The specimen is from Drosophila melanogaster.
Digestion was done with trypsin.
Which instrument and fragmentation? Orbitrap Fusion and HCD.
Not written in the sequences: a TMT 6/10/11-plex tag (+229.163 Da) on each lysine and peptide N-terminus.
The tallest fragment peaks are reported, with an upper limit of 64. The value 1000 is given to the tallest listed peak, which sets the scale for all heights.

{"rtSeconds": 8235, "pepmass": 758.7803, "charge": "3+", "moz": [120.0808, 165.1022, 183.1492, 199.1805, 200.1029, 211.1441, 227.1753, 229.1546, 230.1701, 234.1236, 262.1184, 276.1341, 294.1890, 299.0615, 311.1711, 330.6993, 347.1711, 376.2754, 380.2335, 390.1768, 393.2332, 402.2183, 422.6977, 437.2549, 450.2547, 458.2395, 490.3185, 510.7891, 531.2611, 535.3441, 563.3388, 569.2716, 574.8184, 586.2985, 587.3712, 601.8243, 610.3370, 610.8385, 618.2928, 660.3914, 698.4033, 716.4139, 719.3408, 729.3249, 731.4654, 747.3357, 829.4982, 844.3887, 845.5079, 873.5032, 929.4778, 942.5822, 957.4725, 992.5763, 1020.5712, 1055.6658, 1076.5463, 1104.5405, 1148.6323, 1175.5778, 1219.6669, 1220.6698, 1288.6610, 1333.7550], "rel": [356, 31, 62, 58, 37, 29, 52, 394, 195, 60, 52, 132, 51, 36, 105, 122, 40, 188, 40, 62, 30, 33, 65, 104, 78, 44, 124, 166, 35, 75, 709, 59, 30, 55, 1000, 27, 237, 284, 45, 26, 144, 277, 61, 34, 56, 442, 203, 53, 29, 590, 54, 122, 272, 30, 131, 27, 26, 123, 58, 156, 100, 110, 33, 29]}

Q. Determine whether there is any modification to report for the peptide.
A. Negative.

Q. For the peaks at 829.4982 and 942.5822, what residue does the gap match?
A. With a residue mass of 113.0841, leucine or isoleucine (L/I) matches the gap of 113.0840.

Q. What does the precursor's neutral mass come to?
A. The value is 2273.319 Da, the product of (m/z − 1.00728) and 3.

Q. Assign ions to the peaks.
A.
| m/z | ion |
|---|---|
| 376.2754 | y1 |
| 490.3185 | y2 |
| 587.3712 | y3 |
| 294.1890 | y3^2+ |
| 716.4139 | y4 |
| 829.4982 | y5 |
| 942.5822 | y6 |
| 1055.6658 | y7 |
| 393.2332 | b1 |
| 450.2547 | b2 |
| 563.3388 | b3 |
| 660.3914 | b4 |
| 873.5032 | b6 |
| 1020.5712 | b7 |
| 1148.6323 | b8 |
| 1219.6669 | b9 |
| 698.4033 | y4-H2O |
| 535.3441 | a3 |
| 845.5079 | a6 |
| 992.5763 | a7 |
| 183.1492 | int(LP-CO) |
| 199.1805 | int(IL-CO) |
| 200.1029 | int(QA) |
| 211.1441 | int(LP) |
| 227.1753 | int(IL) |
| 234.1236 | int(NF-CO) |
| 262.1184 | int(NF) |
| 276.1341 | int(FQ) |
| 311.1711 | int(PVN) |
| 347.1711 | int(FQA) |
| 390.1768 | int(NFQ) |
| 458.2395 | int(PVNF) |
| 586.2985 | int(PVNFQ) |
| 120.0808 | Imm-F |
| 230.1701 | intact tag |
| 1220.6698 | b9 isotope |

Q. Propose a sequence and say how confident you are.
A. YGLPVNFQAILIEPNK (99%)